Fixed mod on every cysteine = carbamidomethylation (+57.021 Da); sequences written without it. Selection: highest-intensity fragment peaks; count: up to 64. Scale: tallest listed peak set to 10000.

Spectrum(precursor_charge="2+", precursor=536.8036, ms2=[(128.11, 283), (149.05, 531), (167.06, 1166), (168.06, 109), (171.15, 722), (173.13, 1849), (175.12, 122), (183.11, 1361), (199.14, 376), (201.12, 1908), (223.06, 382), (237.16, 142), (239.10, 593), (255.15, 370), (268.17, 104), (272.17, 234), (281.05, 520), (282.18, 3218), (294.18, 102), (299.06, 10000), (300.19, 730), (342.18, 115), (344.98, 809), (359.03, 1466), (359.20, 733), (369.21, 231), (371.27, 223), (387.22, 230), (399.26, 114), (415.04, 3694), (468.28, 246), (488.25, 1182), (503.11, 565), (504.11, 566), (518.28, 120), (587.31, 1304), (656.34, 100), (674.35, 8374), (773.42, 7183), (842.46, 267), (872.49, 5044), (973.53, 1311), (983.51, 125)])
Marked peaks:
175.12,y1 +R
272.17,y2 +P
359.20,y3 +S
488.25,y4 +E
587.31,y5 +V
674.35,y6 +S
773.42,y7 +V
872.49,y8 +V
973.53,y9 +T
201.12,b2 +VT
300.19,b3 +V
399.26,b4 +V
255.15,y2-NH3
342.18,y3-NH3
656.34,y6-H2O
183.11,b2-H2O
282.18,b3-H2O
468.28,b5-H2O
173.13,a2
371.27,a4
171.15,internal VV-CO
199.14,internal VV
Peptide call: VTVVSVESPR 0.99
Modifications: none; Elemental formula: C46H81N13O16; Precursor error: +0.2 ppm; Bonds covered: 9 of 9; Measured neutral mass: 1071.593 Da; Stretches of unproven order: none

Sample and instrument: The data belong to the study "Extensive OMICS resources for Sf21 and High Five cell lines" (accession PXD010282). The study's record names Spodoptera frugiperda and Trichoplusia ni. The sample: strain: High Five; material: cells; extract: tryptic peptides, high pH reversed-phase prefractionated; method: MaxQuant Andromeda peak list, HCD FTMS. Protein digestion was performed with trypsin. Note that fragments of known charge are reported as if singly charged.